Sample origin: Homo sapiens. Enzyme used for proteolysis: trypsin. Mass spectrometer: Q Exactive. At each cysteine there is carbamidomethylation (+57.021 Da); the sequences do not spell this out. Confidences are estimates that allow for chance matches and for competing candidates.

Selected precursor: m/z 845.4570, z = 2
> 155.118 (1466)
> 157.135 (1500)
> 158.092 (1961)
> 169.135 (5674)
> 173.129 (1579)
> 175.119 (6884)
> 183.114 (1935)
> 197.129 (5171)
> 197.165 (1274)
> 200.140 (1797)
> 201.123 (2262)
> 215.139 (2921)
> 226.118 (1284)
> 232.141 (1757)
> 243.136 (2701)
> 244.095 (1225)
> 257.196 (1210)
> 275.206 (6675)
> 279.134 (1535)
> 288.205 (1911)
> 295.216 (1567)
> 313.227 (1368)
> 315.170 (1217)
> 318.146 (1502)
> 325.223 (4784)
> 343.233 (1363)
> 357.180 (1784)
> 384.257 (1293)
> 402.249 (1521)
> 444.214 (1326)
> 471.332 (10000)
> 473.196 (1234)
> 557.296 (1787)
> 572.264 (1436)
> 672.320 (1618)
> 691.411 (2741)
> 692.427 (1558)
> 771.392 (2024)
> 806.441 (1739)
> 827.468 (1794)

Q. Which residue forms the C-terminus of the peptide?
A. Residue: lysine (K).

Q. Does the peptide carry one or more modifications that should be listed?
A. Nope.

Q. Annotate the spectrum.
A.
b2-NH3+ 183.11
b2+ 200.14
y2+ 275.21
b3-H2O+ 295.22
b3+ 313.23
int. GYP 318.15
int. PVK 325.22
y4+ 471.33
b5+ 557.30
b6+ 672.32
y6+ 691.41
b7+ 771.39
y7+ 806.44

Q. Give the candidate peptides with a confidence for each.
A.
- KALEDDVIDGYPVKK (0.99)

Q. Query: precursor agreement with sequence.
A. The theoretical m/z is 845.4565, which gives an error of +0.6 ppm.

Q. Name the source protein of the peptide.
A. Aromatase (CYP19A1, P11511), residues 376 to 390.